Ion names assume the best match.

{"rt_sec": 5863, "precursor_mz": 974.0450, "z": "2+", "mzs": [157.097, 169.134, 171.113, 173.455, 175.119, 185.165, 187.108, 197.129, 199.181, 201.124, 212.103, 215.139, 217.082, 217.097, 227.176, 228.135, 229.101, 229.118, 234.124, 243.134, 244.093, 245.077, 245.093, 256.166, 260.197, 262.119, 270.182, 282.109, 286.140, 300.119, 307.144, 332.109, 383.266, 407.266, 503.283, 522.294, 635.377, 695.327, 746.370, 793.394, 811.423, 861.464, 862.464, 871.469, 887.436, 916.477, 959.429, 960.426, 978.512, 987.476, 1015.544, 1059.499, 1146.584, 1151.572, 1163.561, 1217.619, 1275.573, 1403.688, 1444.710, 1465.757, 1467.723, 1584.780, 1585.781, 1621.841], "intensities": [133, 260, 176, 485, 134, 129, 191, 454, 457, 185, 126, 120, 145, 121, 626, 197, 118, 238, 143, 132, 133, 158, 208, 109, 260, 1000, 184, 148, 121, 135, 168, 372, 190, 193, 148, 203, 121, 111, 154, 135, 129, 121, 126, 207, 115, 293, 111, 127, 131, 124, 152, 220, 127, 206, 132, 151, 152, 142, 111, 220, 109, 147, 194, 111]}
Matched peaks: y2 +IK (260.197), y3 +F (407.266), y4 +D (522.294), y5 +I (635.377), y8 +DEV (978.512), y13 (1465.757), y15 +GV (1621.841), y15^2+ (811.423), b2 +IL (227.176), b4 +VG (383.266), a2 (199.181), VGV internal (256.166), LVG internal (270.182)
Rank 1: ILVGVGSTNKDEVIDFIK
Confidence: 99%
Runners-up: none in contention
Monoisotopic mass: 1946.0724 Da
Share of listed intensity explained: 24%
Backbone bonds with an ion: 9 of 17
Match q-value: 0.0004
Organism: Fusobacterium nucleatum

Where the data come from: Biological source: Fusobacterium nucleatum subsp. nucleatum ATCC 23726. Conditions of this sample: strain: ATCC 23726; material: cells; genome: NZ_CP028109.1. The peptides come from proteins digested with trypsin. Instrument = Orbitrap Fusion; fragmentation = HCD.